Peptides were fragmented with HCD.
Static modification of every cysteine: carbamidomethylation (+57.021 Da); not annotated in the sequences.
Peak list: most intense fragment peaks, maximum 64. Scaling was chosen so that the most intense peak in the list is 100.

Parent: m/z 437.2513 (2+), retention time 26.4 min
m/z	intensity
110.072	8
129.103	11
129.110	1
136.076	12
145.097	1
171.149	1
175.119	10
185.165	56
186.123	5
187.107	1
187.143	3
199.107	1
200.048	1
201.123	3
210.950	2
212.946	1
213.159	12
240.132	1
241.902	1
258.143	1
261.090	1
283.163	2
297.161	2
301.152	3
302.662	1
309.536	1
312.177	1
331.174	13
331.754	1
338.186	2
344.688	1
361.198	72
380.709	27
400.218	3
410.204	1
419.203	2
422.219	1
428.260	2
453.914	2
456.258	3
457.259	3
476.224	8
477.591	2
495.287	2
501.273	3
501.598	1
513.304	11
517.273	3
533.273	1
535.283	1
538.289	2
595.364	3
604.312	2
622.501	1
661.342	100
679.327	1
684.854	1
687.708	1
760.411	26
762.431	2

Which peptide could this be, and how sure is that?
IVGKDWR
Confidence: near certain
Also possible: none found

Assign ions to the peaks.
{"y1": 175.119, "y2": 361.198, "y3": 476.224, "y4": 604.312, "y4++": 302.662, "y5": 661.342, "y5++": 331.174, "y6": 760.411, "y6++": 380.709, "b2": 213.159, "b5": 513.304, "b5-H2O": 495.287, "a2": 185.165, "internal GK": 186.123, "internal GKD": 301.152, "internal VGKD": 400.218}